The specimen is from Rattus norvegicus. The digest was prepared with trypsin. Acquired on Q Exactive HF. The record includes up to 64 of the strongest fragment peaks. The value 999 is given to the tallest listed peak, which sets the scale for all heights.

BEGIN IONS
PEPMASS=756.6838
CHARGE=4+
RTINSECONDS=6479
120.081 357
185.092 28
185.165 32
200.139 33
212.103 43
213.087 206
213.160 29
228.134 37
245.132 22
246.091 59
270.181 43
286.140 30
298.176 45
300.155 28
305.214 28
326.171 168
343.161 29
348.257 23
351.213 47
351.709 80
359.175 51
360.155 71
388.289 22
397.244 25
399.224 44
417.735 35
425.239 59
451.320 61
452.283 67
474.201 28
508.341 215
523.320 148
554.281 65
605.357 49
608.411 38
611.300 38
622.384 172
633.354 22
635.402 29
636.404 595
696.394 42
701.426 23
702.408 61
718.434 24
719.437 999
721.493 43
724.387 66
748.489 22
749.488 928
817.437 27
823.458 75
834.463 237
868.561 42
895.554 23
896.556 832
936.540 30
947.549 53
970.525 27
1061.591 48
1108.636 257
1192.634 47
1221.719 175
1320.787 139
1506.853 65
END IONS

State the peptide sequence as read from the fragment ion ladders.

The precursor sits at m/z 756.6838 with charge 4+, so the neutral mass is 3022.706 Da.

The y ions, taken from the C-terminus, build up from water plus a proton (19.018):
y1 451.320: +432.302 = K(+304.21)
y2 508.341: +57.021 = G
y3 622.384: +114.043 = N
y4 719.437: +97.053 = P
y5 834.463: +115.026 = D
y6 947.549: +113.086 = L/I
y7 1061.591: +114.042 = N
y8 1192.634: +131.043 = M
Subtract the last y ion from the whole peptide (MH+): 1831.08 = a stretch that the mass alone does not identify

From the N-terminus, the b series, with one proton (1.007) as its origin:
b1 452.283: +451.276 = F with the terminal +304.21
b2 523.320: +71.037 = A
b3 636.404: +113.084 = L/I
b4 749.488: +113.084 = L/I
b5 896.556: +147.068 = F
b7 1108.636: +212.080 = possibly D + P (order not shown)
b8 1221.719: +113.083 = L/I
b9 1320.787: +99.068 = V
b? 1506.853: +186.066 = possibly W, or A + D, or E + G (order not shown)

Joining the ladders at b 1506.853 and y 1192.634: 325.23 = a stretch that the mass alone does not identify

Reading, N- to C-terminus: (+304.21)-FALLF<212.080>LV<186.066><325.23>MNLDPNGK(+304.21) (unresolved stretches are given as masses). Each L may be isoleucine.

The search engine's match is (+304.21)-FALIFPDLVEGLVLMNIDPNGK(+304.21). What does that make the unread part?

Gap 212.080 -> PD (212.080)
Gap 186.066 -> EG (186.064)
Gap 325.23 -> LVL (325.237)
The whole peptide comes to 3022.706 Da, against 3022.706 measured.

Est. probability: 99%
Labelled peaks:
mz,ion
719.44,y4
749.49,b4
896.56,b5
636.40,b3
120.08,imm(F)
1108.64,b7
834.46,y5
508.34,y2
213.09,int PD
1221.72,b8
622.38,y3
326.17,int PDL
523.32,b2
1320.79,b9
351.71,y4-17^2
360.16,int FPD
452.28,b1
554.28,int PDLVE
1506.85,b11
702.41,y4-17
451.32,y1
246.09,int MN
425.24,int PDLV
947.55,y6
359.18,int LMN
605.36,y3-17
1061.59,y7
1192.63,y8
399.22,int LVEG
270.18,int GLV
212.10,int PN
721.49,a4
868.56,a5
611.30,int PDLVEG
608.41,a3
228.13,int NI
417.74,y5^2
200.14,int NI-28
185.17,int LV-28
286.14,int VEG
213.16,int LV
343.16,int NID
305.21,cleaved tag
185.09,int PD-28
300.16,int EGL
474.20,int MNID
817.44,y5-17
701.43,y4-18
245.13,int LM